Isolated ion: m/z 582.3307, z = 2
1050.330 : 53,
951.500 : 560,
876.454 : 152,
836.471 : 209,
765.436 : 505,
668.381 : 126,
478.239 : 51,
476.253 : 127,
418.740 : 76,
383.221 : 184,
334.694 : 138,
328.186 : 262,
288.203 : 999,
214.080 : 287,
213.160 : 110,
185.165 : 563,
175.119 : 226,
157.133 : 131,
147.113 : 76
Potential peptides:
- VLDAPHKDLR | 0.99
Elemental formula: C51H86N16O15
Calculated monoisotopic mass: 1162.6459 Da
Error: +0.9 ppm
Share of listed intensity explained: 89%
Backbone bonds with an ion: 6 of 9
Measured neutral mass: 1162.647 Da
Order not shown by the fragments: V1-L2, H6-D8
Identified fragments: {"y1": 175.119, "a2": 185.165, "b2": 213.160, "y2": 288.203, "b3": 328.186, "y5(2+)": 334.694, "y6(2+)": 383.221, "y7(2+)": 418.740, "y8(2+)": 476.253, "internal PHKD": 478.239, "y5": 668.381, "y6": 765.436, "y7": 836.471, "b8": 876.454, "y8": 951.500}

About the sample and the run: Protease: trypsin. Source instrument: Q Exactive.